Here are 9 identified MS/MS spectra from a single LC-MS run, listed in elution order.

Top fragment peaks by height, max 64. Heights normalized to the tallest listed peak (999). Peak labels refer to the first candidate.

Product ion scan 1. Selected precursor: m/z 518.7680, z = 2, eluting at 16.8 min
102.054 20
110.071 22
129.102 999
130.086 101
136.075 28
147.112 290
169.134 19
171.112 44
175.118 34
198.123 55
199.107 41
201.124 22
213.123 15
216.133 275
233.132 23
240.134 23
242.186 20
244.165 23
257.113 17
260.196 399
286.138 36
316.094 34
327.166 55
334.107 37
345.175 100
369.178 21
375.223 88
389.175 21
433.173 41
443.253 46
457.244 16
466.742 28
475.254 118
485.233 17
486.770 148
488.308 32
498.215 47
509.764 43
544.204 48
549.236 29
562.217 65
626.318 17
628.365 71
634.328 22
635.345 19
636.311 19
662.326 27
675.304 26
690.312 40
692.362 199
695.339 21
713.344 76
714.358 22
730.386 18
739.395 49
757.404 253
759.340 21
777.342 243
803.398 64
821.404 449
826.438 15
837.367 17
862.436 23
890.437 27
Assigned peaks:
- y1 +K, 147.112
- y2 +I, 260.196
- y3 +D, 375.223
- y4 +I, 488.308
- y5 +M[Oxidation], 635.345
- y6 +G, 692.362
- y7 +E, 821.404
- y8++ +K, 475.254
- b2 +SK, 216.133
- b3 +E, 345.175
- b5 +GM[Oxidation], 549.236
- b7 +ID, 777.342
- b7++, 389.175
- y1-H2O, 129.102
- y1-NH3, 130.086
- y2-H2O, 242.186
- y6-CH4SO, 628.365
- y7-CH4SO, 757.404
- y7-H2O, 803.398
- y8-CH4SO++, 443.253
- y8-NH3++, 466.742
- b2-H2O, 198.123
- b2-NH3, 199.107
- b3-H2O, 327.166
- b5-CH4SO, 485.233
- b7-CH4SO, 713.344
- parent-CH4SO++, 486.770
- parent-H2O++, 509.764
- internal EGM[Oxidation]-H2O, 316.094
- internal EGM[Oxidation], 334.107
- internal GM[Oxidation]ID, 433.173
- immonium E, 102.054
Likeliest peptide: SKEGM[Oxidation]IDIK
Confidence: secure
Formula: C43H77N11O16S
Monoisotopic mass: 1035.5270 Da
Share of listed intensity explained: 84%
Stretches of unproven order: none

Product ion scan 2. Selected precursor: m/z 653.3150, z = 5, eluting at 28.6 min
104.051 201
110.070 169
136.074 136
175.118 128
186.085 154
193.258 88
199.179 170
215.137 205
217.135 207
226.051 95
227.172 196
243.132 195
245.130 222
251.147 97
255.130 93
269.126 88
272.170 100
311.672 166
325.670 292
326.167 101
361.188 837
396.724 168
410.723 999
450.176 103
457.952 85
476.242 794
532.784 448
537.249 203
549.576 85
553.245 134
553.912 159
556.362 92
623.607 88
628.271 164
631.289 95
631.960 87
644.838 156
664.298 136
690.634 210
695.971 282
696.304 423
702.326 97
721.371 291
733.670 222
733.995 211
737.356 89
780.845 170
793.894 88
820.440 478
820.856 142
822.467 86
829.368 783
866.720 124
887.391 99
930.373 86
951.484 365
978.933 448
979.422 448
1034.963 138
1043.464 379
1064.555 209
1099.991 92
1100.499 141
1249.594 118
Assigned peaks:
- y1 +R, 175.118
- y5, 631.289
- y6 +A, 702.326
- y13++, 780.845
- y14++ +P, 829.368
- y14+++, 553.245
- y18++, 978.933
- y19++ +E, 1043.464
- y19+++, 695.971
- y20++ +L, 1099.991
- y20+++, 733.670
- b4, 537.249
- b4++, 269.126
- b5++ +I, 325.670
- b6 +A, 721.371
- b6++, 361.188
- b7 +V, 820.440
- b7++, 410.723
- b8 +M, 951.484
- b8++, 476.242
- b9 +L, 1064.555
- b9++, 532.784
- y14-NH3++, 820.856
- b11-H2O++, 644.838
- internal AN, 186.085
- internal LL-CO, 199.179
- internal EI-CO, 215.137
- internal ML-CO, 217.135
- internal LL, 227.172
- internal EI, 243.132
- internal ML, 245.130
- internal PDAKDH, 664.298
- immonium M, 104.051
- immonium H, 110.070
- immonium Y, 136.074
- y19+++ isotope, 696.304
- y20++ isotope, 1100.499
Likeliest peptide: NRHEIAVMLLEGGANPDAKDHYEATAM[Oxidation]HR
Confidence: probable
Formula: C137H216N44O45S2
Monoisotopic mass: 3261.5408 Da
Share of listed intensity explained: 76%
Stretches of unproven order: N1-E4, G12-N15, D17-E23, T25-H28

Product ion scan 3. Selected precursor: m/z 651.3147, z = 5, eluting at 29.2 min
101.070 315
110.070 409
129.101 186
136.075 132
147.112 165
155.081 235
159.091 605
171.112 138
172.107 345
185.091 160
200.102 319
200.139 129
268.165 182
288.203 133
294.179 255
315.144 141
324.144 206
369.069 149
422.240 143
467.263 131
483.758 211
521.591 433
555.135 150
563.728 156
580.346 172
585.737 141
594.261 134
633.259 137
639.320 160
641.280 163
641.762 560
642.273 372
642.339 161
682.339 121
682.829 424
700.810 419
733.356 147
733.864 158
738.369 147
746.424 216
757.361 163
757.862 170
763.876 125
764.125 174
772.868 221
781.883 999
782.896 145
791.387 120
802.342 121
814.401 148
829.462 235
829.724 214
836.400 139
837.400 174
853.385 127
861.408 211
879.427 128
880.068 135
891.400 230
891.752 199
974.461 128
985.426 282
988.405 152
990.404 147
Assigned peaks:
- y2 +IR, 288.203
- y5++ +AVE, 294.179
- y9, 829.462
- y10++ +H, 483.758
- y13++ +SSH, 639.320
- y14++ +S, 682.829
- y15++ +T, 733.356
- y16++ +P, 781.883
- y16+++, 521.591
- y19++ +QEQ, 974.461
- y25+++, 891.400
- b2 +QA, 200.102
- b5 +PGL, 467.263
- b6 +L, 580.346
- y17-NH3++, 837.400
- b14-NH3++, 772.868
- b15-H2O++, 836.400
- a1, 101.070
- a2, 172.107
- internal PG, 155.081
- internal GL, 171.112
- internal PGL, 268.165
- immonium H, 110.070
- immonium W, 159.091
- y15++ isotope, 733.864
Likeliest peptide: QAPGLLWDASHQQEQPTSSSHHGGAGAVEIR via the M+1 peak
Confidence: probable
Formula: C138H211N45O47
Monoisotopic mass: 3250.5504 Da
Share of listed intensity explained: 49%
Stretches of unproven order: Q1-A2, P3-L5, W7-Q12, Q13-Q15, S19-H21, G23-G26, A27-E29, I30-R31

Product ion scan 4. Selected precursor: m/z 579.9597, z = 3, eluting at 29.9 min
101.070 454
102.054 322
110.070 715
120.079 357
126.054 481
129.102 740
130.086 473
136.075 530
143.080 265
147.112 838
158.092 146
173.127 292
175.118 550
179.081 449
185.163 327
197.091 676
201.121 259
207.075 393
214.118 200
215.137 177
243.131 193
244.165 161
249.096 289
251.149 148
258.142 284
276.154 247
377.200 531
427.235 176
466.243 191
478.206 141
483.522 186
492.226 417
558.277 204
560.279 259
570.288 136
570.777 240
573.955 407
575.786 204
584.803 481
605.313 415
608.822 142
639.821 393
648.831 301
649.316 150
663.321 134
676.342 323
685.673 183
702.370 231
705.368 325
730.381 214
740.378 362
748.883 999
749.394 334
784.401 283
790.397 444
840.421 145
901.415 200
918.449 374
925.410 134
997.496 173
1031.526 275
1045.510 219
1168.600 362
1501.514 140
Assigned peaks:
- y1 +K, 147.112
- y2 +E, 276.154
- y3 +T, 377.200
- y4 +D, 492.226
- y5 +I, 605.313
- y6 +A, 676.342
- y7 +N, 790.397
- y8 +Q, 918.449
- y9 +I, 1031.526
- y10 +H, 1168.600
- y10++, 584.803
- y11++ +Q, 648.831
- y12++ +I, 705.368
- y13++ +S, 748.883
- y14++ +A, 784.401
- b5, 570.288
- y1-H2O, 129.102
- y1-NH3, 130.086
- y2-H2O, 258.142
- y8-NH3, 901.415
- y10-H2O++, 575.786
- y11-H2O++, 639.821
- y13-NH3++, 740.378
- b8-NH3++, 466.243
- b9-NH3, 1045.510
- b10-H2O++, 558.277
- a1, 143.080
- a2, 214.118
- parent-H2O+++, 573.955
- internal SI-CO, 173.127
- internal SI, 201.121
- internal HI, 251.149
- immonium Q, 101.070
- immonium E, 102.054
- immonium H, 110.070
Likeliest peptide: [Acetyl]-QASIQHIQNAIDTEK
Confidence: secure
Formula: C73H120N22O27
Monoisotopic mass: 1736.8693 Da
Share of listed intensity explained: 63%
Stretches of unproven order: none

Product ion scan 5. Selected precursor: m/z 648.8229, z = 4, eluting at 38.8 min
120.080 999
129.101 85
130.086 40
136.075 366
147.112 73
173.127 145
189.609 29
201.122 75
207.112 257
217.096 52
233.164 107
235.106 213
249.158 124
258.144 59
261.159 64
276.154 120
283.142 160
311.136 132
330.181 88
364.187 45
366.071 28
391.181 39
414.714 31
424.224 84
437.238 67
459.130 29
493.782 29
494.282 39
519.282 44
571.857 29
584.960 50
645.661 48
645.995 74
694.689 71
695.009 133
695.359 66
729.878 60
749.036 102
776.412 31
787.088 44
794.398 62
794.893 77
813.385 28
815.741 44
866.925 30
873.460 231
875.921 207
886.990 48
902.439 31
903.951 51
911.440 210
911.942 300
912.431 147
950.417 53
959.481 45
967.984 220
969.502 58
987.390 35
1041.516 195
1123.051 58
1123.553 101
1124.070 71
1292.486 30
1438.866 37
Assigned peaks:
- y1 +K, 147.112
- y2 +E, 276.154
- y3 +D, 391.181
- y4 +K, 519.282
- y6 +KE, 776.412
- y7 +P, 873.460
- y7++, 437.238
- y8++ +I, 493.782
- y12++, 729.878
- y13++ +E, 794.398
- y14++ +Y, 875.921
- y15++ +A, 911.440
- y16++ +L, 967.984
- y16+++, 645.661
- y17++ +F, 1041.516
- y17+++, 694.689
- y18++ +Y, 1123.051
- y18+++, 749.036
- y20+++ +SL, 815.741
- b2 +FS, 235.106
- y1-H2O, 129.101
- y1-NH3, 130.086
- y2-H2O, 258.144
- y14-H2O++, 866.925
- y15-H2O++, 902.439
- y16-NH3++, 959.481
- b2-H2O, 217.096
- b3-H2O, 330.181
- a2, 207.112
- internal SL-CO, 173.127
- internal SL, 201.122
- internal FL-CO, 233.164
- internal FL, 261.159
- internal YF-CO, 283.142
- internal YF, 311.136
- internal SLY, 364.187
- internal LYF, 424.224
- immonium F, 120.080
- immonium Y, 136.075
- y16+++ isotope, 645.995
- y13++ isotope, 794.893
- y15++ isotope, 911.942
- y18++ isotope, 1123.553
Likeliest peptide: FSLYFLAYEDKNDIPKEKDEK
Confidence: secure
Formula: C120H178N26O38
Monoisotopic mass: 2591.2795 Da
Share of listed intensity explained: 83%
Stretches of unproven order: D10-D13, K16-E17

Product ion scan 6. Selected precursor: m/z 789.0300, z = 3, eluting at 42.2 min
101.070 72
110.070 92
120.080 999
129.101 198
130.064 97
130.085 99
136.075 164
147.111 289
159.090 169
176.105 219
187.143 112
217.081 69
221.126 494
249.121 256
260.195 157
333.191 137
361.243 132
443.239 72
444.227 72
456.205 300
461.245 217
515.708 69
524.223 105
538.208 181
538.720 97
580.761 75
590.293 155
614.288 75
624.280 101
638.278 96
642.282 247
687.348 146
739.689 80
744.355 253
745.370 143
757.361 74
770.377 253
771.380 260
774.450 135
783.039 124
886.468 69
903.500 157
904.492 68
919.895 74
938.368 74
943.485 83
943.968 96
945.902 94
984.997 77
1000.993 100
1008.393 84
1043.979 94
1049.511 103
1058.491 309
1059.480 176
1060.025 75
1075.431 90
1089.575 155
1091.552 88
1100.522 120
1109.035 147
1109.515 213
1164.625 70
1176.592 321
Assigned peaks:
- y1 +K, 147.111
- y2 +I, 260.195
- y3 +T, 361.243
- y6 +WNL, 774.450
- y7 +E, 903.500
- y8 +W, 1089.575
- y9 +S, 1176.592
- y12++ +DHL, 771.380
- y15++ +DKT, 943.485
- y16++ +D, 1000.993
- y17++ +D, 1058.491
- y18++ +T, 1109.035
- y18+++, 739.689
- b2 +FT, 249.121
- b8, 938.368
- b9 +H, 1075.431
- b11++ +LS, 638.278
- b15++, 945.902
- b18++ +LTI, 1109.515
- y1-H2O, 129.101
- y1-NH3, 130.085
- y7-NH3, 886.468
- y7-H2O++, 443.239
- y17-H2O++, 1049.511
- b17-H2O++, 1043.979
- b18-H2O++, 1100.522
- a2, 221.126
- parent-NH3+++, 783.039
- internal TD, 217.081
- immonium H, 110.070
- immonium F, 120.080
- immonium W, 159.090
Likeliest peptide: FTDDDKTDHLSWEWNLTIK via the M+1 peak
Confidence: probable
Formula: C107H154N26O35
Monoisotopic mass: 2363.1070 Da
Share of listed intensity explained: 58%
Stretches of unproven order: D5-T7, W14-N15

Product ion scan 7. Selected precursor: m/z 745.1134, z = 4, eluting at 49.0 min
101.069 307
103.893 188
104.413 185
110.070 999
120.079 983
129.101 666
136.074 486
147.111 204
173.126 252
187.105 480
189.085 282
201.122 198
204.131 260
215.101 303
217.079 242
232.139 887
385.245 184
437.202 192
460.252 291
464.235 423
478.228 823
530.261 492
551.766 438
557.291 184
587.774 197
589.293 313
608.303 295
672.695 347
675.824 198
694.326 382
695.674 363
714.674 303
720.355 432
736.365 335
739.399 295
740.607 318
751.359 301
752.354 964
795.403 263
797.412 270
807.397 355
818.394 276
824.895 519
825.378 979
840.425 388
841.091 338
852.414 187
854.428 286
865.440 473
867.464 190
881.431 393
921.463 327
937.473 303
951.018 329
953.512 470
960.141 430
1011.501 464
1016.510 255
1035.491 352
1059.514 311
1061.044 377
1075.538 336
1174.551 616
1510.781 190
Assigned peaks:
- y2 +GR, 232.139
- y4 +LD, 460.252
- y5 +E, 589.293
- y6 +Y, 752.354
- y7 +L, 865.440
- y9 +GH, 1059.514
- y9++, 530.261
- y10 +D, 1174.551
- y10++, 587.774
- y12++ +NV, 694.326
- y13++ +N, 751.359
- y14++ +F, 824.895
- y15++ +L, 881.431
- y17++ +FI, 1011.501
- y18+++ +H, 720.355
- y20+++ +NF, 807.397
- y21+++ +V, 840.425
- y23+++ +DK, 921.463
- b2 +VD, 215.101
- b5 +DKV, 557.291
- b7 +NF, 818.394
- b8++ +H, 478.228
- b9++ +F, 551.766
- b10++ +I, 608.303
- b13++ +LFN, 795.403
- b14++ +N, 852.414
- a2, 187.105
- parent-NH3++++, 740.607
- immonium H, 110.070
- immonium F, 120.079
- immonium Y, 136.074
Likeliest peptide: VDDKVNFHFILFNNVDGHLYELDGR via the M+1 peak
Confidence: probable
Formula: C136H198N36O40
Monoisotopic mass: 2975.4566 Da
Share of listed intensity explained: 57%
Stretches of unproven order: V1-D2, D3-K4, N6-F7, G17-H18, L22-D23, G24-R25

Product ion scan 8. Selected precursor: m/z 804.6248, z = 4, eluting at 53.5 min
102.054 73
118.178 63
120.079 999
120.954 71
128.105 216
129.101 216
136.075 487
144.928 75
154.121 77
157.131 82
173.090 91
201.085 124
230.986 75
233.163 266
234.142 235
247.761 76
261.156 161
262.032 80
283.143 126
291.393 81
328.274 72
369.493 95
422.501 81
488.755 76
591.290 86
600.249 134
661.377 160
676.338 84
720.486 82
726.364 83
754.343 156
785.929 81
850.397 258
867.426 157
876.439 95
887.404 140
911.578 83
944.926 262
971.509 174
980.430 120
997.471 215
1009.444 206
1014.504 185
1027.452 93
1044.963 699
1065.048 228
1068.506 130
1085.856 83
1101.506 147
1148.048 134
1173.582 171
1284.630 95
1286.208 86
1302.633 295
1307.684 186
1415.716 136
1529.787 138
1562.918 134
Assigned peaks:
- y2 +SK, 234.142
- y6, 661.377
- y8 +YF, 971.509
- y10 +SD, 1173.582
- y11 +E, 1302.633
- y12 +L, 1415.716
- y15++ +DEN, 887.404
- y16++ +D, 944.926
- y17++ +E, 1009.444
- y18++ +A, 1044.963
- y19++ +I, 1101.506
- b2 +FI, 261.156
- b7, 867.426
- b8 +F, 1014.504
- y1-H2O, 129.101
- y3-H2O++, 173.090
- y11-H2O, 1284.630
- b7-NH3, 850.397
- b8-NH3, 997.471
- a2, 233.163
- internal AE, 201.085
- immonium E, 102.054
- immonium F, 120.079
- immonium Y, 136.075
Likeliest peptide: FIDNTLYFIAEDDENLESDYFGKLESK
Confidence: secure
Formula: C146H211N31O51
Monoisotopic mass: 3214.4870 Da
Share of listed intensity explained: 63%
Stretches of unproven order: F1-I2, D3-Y7, D13-N15, S18-D19, Y20-F21, G22-E25, S26-K27

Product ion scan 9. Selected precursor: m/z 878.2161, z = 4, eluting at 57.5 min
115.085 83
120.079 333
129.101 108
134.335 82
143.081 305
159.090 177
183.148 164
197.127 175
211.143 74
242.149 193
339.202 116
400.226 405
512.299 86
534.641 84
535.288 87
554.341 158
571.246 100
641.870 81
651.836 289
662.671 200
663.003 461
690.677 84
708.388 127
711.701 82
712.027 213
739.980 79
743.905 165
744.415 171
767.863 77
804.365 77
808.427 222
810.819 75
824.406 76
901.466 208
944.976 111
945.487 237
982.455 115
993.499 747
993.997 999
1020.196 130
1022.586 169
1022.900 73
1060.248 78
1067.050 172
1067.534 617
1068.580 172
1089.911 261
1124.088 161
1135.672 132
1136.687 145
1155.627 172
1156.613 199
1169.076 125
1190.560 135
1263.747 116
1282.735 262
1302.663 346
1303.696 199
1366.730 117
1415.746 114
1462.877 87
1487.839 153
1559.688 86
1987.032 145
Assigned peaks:
- y4, 400.226
- y11, 1068.580
- y12 +S, 1155.627
- y13 +F, 1302.663
- y13++, 651.836
- y14 +L, 1415.746
- y14++, 708.388
- y15++ +A, 743.905
- y16++ +E, 808.427
- y17++ +W, 901.466
- y18++ +S, 944.976
- y19++ +P, 993.499
- y19+++, 662.671
- y20++ +F, 1067.050
- y20+++, 711.701
- y28+++, 1020.196
- b2 +AA, 143.081
- b3 +V, 242.149
- b4 +P, 339.202
- b10, 1022.586
- a2, 115.085
- internal PI-CO, 183.148
- internal VP, 197.127
- internal PI, 211.143
- internal PSWEA, 571.246
- immonium F, 120.079
- immonium W, 159.090
- y19+++ isotope, 663.003
- y19++ isotope, 993.997
Likeliest peptide: AAVPIVN[Deamidated]LKDELLFPSWEALFSGSEGPLKPGAR
Confidence: probable
Could also be: AAVPIVNLKDELLFPSWEALFSGSEGPLKPGAR via the M+1 peak (outside chance)
Formula: C163H253N39O47
Monoisotopic mass: 3508.8606 Da
Share of listed intensity explained: 58%
Stretches of unproven order: V6-D10, E11-L13, G23-K29, P30-R33

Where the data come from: The analysed material came from Homo sapiens. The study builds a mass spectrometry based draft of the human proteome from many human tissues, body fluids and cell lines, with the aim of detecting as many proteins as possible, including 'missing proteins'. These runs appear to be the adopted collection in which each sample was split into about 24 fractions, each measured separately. Digest: trypsin. The experiment used HCD for fragmentation.